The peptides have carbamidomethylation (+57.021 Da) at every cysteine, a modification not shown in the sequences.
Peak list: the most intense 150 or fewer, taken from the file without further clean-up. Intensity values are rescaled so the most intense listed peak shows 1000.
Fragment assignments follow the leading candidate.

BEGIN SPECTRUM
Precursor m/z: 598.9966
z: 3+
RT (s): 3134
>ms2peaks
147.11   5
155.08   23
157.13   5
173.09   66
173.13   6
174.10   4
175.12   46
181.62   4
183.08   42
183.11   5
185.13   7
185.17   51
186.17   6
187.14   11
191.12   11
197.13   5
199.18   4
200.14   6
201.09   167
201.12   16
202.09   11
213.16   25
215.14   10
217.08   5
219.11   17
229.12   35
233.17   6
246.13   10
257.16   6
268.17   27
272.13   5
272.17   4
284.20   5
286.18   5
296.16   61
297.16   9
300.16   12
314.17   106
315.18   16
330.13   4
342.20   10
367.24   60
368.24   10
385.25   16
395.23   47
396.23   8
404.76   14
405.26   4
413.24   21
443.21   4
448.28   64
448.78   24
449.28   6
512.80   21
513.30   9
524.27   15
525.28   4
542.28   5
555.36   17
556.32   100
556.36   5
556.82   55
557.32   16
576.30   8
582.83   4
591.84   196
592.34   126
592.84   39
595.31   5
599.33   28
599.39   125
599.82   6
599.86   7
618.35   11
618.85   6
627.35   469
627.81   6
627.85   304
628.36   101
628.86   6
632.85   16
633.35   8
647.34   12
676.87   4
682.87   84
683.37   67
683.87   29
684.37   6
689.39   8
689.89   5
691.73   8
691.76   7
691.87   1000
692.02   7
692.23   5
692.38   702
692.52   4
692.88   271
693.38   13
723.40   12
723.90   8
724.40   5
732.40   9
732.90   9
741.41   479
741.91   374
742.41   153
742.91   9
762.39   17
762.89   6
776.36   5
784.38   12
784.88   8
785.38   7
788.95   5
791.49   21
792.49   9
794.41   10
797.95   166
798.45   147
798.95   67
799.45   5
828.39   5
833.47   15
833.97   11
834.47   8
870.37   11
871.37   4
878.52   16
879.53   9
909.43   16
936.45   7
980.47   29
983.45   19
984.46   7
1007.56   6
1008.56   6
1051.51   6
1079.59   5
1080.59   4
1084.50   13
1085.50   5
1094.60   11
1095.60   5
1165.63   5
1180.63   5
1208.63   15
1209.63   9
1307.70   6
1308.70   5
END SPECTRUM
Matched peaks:
175.12  y1
555.36  y5
404.76  y7^2
448.28  y8^2
512.80  y9^2
556.32  y10^2
591.84  y11^2
627.35  y12^2
691.87  y13^2
741.41  y14^2
797.95  y15^2
833.47  y16^2
201.09  b2
314.17  b3
413.24  b4
542.28  b5
257.16  y2-17
791.49  y7-17
878.52  y8-17
1007.56  y9-17
1094.60  y10-17
1165.63  y11-17
582.83  y11-18^2
618.35  y12-18^2
682.87  y13-18^2
732.40  y14-18^2
788.95  y15-18^2
183.08  b2-18
296.16  b3-18
395.23  b4-18
524.27  b5-18
595.31  b6-18
173.09  a2
286.18  a3
385.25  a4
157.13  internal AL-28
185.13  internal AL
185.17  internal LV-28
201.12  internal VE-28
213.16  internal LV
217.08  internal SE
229.12  internal VE
272.13  internal EAA
284.20  internal ALV
300.16  internal VEA
342.20  internal LVE
174.10  a2+i
186.17  internal LV-28+i
202.09  b2+i
297.16  b3-18+i
315.18  b3+i
396.23  b4-18+i
405.26  y7^2+i
448.78  y8^2+i
449.28  y8^2+2i
513.30  y9^2+i
525.28  b5-18+i
556.36  y5+i
556.82  y10^2+i
557.32  y10^2+2i
592.34  y11^2+i
592.84  y11^2+2i
618.85  y12-18^2+i
627.85  y12^2+i
628.36  y12^2+2i
628.86  y12^2+3i
683.37  y13-18^2+i
683.87  y13-18^2+2i
692.38  y13^2+i
692.88  y13^2+2i
693.38  y13^2+3i
732.90  y14-18^2+i
741.91  y14^2+i
742.41  y14^2+2i
742.91  y14^2+3i
792.49  y7-17+i
798.45  y15^2+i
798.95  y15^2+2i
799.45  y15^2+3i
833.97  y16^2+i
834.47  y16^2+2i
879.53  y8-17+i
1095.60  y10-17+i
First choice: EALVEAASESPRPALVR
Confidence: firm
Mods: none
Formula: C77H131N23O26
Mass error: +2.5 ppm
Share of listed intensity explained: 89%
Measured neutral mass: 1793.968 Da

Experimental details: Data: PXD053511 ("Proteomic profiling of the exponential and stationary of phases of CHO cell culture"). The analysed material came from Cricetulus griseus. The sample: strain: CHO-K1GS (non-antibody producing); material: cell pellet; medium: CD FortiCHO with 4 mM L-glutamine; treatment: cycloheximide before harvest; dose: 100 µg/ml for 5 min; time: 96 h (exponential phase). The proteins underwent trypsin digestion. Which instrument and fragmentation? Orbitrap Eclipse and HCD.